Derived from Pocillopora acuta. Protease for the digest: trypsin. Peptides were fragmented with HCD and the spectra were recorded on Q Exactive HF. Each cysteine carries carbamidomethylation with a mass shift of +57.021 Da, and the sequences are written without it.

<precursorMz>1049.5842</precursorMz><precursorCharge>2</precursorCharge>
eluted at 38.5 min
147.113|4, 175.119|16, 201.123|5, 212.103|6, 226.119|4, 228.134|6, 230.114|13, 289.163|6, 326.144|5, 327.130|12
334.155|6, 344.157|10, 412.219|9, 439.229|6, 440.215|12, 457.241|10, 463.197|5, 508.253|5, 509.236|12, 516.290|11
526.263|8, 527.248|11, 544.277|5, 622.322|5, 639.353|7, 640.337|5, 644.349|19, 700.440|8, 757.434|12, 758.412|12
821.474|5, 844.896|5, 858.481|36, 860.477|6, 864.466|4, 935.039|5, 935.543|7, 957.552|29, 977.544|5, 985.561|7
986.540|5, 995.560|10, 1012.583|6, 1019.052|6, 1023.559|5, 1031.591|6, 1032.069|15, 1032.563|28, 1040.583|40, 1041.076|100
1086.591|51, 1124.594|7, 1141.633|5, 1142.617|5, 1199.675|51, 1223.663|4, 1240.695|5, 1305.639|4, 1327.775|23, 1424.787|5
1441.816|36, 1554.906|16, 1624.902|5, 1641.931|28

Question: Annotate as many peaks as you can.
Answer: {"y1+ +R": 175.119, "y2+ +N": 289.163, "y4+ +NL": 516.290, "y5+ +Q": 644.349, "y6+ +I": 757.434, "y7+ +T": 858.481, "y8+ +V": 957.552, "y9+ +E": 1086.591, "y10+ +L": 1199.675, "y11+ +K": 1327.775, "y12+ +N": 1441.816, "y13+ +L": 1554.906, "y14+ +S": 1641.931, "y14++": 821.474, "y16++ +NL": 935.039, "y17++ +T": 985.561, "b2+ +QT": 230.114, "b3+ +N": 344.157, "b4+ +L": 457.241, "b5+ +S": 544.277, "b9+": 1012.583, "b10+ +E": 1141.633, "b11+ +V": 1240.695, "y12-NH3+": 1424.787, "y14-NH3+": 1624.902, "b2-H2O+": 212.103, "b3-H2O+": 326.144, "b3-NH3+": 327.130, "b4-H2O+": 439.229, "b4-NH3+": 440.215, "b5-H2O+": 526.263, "b5-NH3+": 527.248, "b6-H2O+": 639.353, "b6-NH3+": 640.337, "b9-NH3+": 995.560, "b10-NH3+": 1124.594, "b11-NH3+": 1223.663, "prec-H2O++": 1040.583, "prec-NH3++": 1041.076, "internal-LS": 201.123, "internal-NL": 228.134, "y16++ M+1": 935.543}

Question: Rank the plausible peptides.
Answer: {"QTNLSLNKLEVTIQNLNR": "firm"}

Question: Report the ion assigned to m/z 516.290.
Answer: Ion y4+ is the peak at m/z 516.290: the last 4 residues (NLNR), charge 1+.

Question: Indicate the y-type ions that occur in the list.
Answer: y1, y2, y4, y5, y6, y7, y8, y9, y10, y11, y12, y13, y14, y16 and y17.

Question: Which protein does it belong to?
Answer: Uncharacterized protein (pdam_00001018, A0A3M6T619, Pocillopora damicornis), residues 1183 to 1200.

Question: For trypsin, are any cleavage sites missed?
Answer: The enzyme failed to cut after K8, giving a count of 1.